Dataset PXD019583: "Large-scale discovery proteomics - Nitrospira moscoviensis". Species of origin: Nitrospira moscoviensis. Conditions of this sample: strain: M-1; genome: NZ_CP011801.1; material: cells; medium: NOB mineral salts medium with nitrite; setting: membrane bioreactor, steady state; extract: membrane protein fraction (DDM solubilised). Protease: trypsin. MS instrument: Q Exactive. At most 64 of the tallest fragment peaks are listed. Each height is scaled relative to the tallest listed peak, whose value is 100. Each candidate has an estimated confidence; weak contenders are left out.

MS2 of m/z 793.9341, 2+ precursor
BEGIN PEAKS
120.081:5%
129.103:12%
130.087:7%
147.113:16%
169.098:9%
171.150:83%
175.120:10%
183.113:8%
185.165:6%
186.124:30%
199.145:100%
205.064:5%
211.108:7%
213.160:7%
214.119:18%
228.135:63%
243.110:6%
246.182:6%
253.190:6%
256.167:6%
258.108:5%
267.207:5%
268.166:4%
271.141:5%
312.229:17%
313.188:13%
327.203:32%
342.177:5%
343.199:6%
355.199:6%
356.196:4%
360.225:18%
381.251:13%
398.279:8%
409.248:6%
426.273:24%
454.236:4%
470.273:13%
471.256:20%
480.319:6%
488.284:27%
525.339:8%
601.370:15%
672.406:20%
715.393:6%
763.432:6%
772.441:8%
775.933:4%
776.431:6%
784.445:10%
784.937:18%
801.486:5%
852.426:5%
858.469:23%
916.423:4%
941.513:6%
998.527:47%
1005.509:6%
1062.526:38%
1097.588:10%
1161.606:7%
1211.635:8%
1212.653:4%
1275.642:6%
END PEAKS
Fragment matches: 129.10 = y1-H2O | 130.09 = y1-NH3 | 147.11 = y1 | 171.15 = a2 | 185.17 = int(VL-CO) | 186.12 = int(NV-CO) | 199.15 = b2 | 205.06 = int(GM[+15.9949]) | 213.16 = int(VL) | 214.12 = int(NV) | 228.14 = int(LN) | 243.11 = int(QN) | 246.18 = y2 | 258.11 = int(GEA) | 271.14 = int(NVG) | 312.23 = b3 | 313.19 = int(AIQ) | 327.20 = int(VLN) | 342.18 = int(QNV) | 343.20 = y3-NH3 | 356.20 = int(IQN) | 360.23 = y3 | 398.28 = a4 | 409.25 = b4-NH3 | 426.27 = b4 | 470.27 = y4-H2O | 471.26 = y4-NH3 | 488.28 = y4 | 525.34 = b5 | 601.37 = y5 | 672.41 = y6 | 858.47 = y8 | 941.51 = y9-CH4SO | 998.53 = y10-CH4SO | 1005.51 = y9 | 1062.53 = y10 | 1161.61 = y11 | 1211.64 = y12-CH4SO | 1275.64 = y12
Putative IDs:
* VVLNVGM[+15.9949]GEAIQNVK (99%)
Elemental formula: C68H119N19O22S; Calculated mass: 1585.8498 Da; Error: +2.4 ppm; Bonds covered: 12 of 14; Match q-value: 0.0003; From protein: Large ribosomal subunit protein uL5 (rplE, A0A0K2G9J7); Species: Nitrospira moscoviensis; Observed mass: 1585.854 Da; Residues whose order the peaks leave open: G8-E9